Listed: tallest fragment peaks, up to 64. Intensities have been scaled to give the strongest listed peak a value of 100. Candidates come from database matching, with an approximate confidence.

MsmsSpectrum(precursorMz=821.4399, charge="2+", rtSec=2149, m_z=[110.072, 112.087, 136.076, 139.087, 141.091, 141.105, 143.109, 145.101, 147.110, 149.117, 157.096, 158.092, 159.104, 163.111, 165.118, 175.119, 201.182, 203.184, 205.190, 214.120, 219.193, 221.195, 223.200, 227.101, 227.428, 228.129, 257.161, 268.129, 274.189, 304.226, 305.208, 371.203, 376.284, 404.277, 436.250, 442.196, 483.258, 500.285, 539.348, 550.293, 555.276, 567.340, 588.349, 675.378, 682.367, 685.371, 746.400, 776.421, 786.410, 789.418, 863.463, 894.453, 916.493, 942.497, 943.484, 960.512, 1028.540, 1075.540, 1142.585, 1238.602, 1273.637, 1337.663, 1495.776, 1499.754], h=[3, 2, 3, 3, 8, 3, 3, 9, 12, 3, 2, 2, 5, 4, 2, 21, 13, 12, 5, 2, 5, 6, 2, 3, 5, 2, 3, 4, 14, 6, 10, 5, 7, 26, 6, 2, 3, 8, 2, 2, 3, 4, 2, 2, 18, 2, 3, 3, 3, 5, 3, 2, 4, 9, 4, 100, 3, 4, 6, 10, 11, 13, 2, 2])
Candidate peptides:
1) [iTRAQ8plex]-VYDPSTSSLNVR	99%
Theoretical neutral mass: 1640.8677 Da; Error: -1.5 ppm; Matched intensity: 54%; Bonds covered: 9 of 11; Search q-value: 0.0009; Precursor neutral mass: 1640.865 Da
Marked peaks: y9 (960.512) | b1 (404.277) | y1 (175.119) | b3 (682.367) | y2 (274.189) | y11 (1238.602) | y9-H2O (942.497) | a1 (376.284) | y3-NH3 (371.203) | y9-NH3 (943.484) | b2 (567.340) | y10 (1075.540) | y7 (776.421) | y2-NH3 (257.161) | Imm-Y (136.076) | y8 (863.463) | Imm-R-NH3 (112.087) | y5 (588.349) | y6 (675.378) | a2 (539.348) | internal NV (214.120) | y1-NH3 (158.092)

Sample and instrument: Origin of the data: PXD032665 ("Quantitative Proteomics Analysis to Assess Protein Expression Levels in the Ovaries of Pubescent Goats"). This sample is of Capra hircus origin. Recorded for this sample: strain: Anhui white goat; material: ovary; itraq mix: prepubertal and pubertal ovaries. The digesting enzyme was trypsin. Data acquired on Q Exactive HF.